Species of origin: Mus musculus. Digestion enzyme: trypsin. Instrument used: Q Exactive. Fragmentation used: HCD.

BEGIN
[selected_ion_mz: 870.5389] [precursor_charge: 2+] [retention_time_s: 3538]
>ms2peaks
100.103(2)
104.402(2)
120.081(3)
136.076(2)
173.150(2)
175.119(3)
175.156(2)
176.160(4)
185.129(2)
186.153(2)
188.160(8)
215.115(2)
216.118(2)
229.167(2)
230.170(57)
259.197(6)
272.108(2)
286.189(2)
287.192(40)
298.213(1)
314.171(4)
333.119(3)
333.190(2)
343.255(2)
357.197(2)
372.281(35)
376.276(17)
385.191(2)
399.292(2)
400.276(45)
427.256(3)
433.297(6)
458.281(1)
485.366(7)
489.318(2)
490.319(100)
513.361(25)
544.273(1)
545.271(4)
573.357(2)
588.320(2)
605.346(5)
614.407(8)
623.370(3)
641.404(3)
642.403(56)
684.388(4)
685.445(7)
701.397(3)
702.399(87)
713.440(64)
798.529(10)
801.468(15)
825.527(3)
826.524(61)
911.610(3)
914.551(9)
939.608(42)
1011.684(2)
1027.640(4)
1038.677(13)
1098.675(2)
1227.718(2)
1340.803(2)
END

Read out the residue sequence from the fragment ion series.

With a charge of 2+, the precursor at m/z 870.5389 amounts to 1739.063 Da as a neutral molecule.

y series (read from the C-terminus; start 19.018, water plus a proton):
y1 376.276: +357.258 = K(+229.16)
y2 433.297: +57.021 = G
y3 490.319: +57.022 = G
y4 605.346: +115.027 = D
y5 702.399: +97.053 = P
y6 801.468: +99.069 = V
y7 914.551: +113.083 = L/I
y8 1027.640: +113.089 = L/I
y9 1098.675: +71.035 = A
y10 1227.718: +129.043 = E
y11 1340.803: +113.085 = L/I
Mass difference, last y ion to MH+: 399.27 = possibly A + V, or G + L/I, after taking off the terminal +229.16 (order not shown)

Series: b; read from: N-terminus; start: a proton (1.007):
b1 287.192: +286.185 = G with the terminal +229.16
b2 400.276: +113.084 = L/I
b3 513.361: +113.085 = L/I
b4 642.403: +129.042 = E
b5 713.440: +71.037 = A
b6 826.524: +113.084 = L/I
b7 939.608: +113.084 = L/I
b8 1038.677: +99.069 = V

matched_peptide = (tmt)-GIIEALLVPDGGK(tmt); calculated_mass = 1739.060 Da. The steps do not tell L from I, so the letters chosen there are not shown by the ladders.

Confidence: high, 99%
Matched peaks:
m/z 376.28: y1
m/z 433.30: y2
m/z 490.32: y3
m/z 605.35: y4
m/z 702.40: y5
m/z 801.47: y6
m/z 914.55: y7
m/z 1027.64: y8
m/z 1098.68: y9
m/z 1227.72: y10
m/z 1340.80: y11
m/z 287.19: b1
m/z 400.28: b2
m/z 513.36: b3
m/z 642.40: b4
m/z 713.44: b5
m/z 826.52: b6
m/z 939.61: b7
m/z 1038.68: b8
m/z 588.32: y4-NH3
m/z 684.39: y5-H2O
m/z 259.20: a1
m/z 372.28: a2
m/z 485.37: a3
m/z 614.41: a4
m/z 685.45: a5
m/z 798.53: a6
m/z 911.61: a7
m/z 185.13: int AL
m/z 298.21: int ALL
m/z 314.17: int IEA
m/z 427.26: int IIEA
m/z 230.17: cleaved tag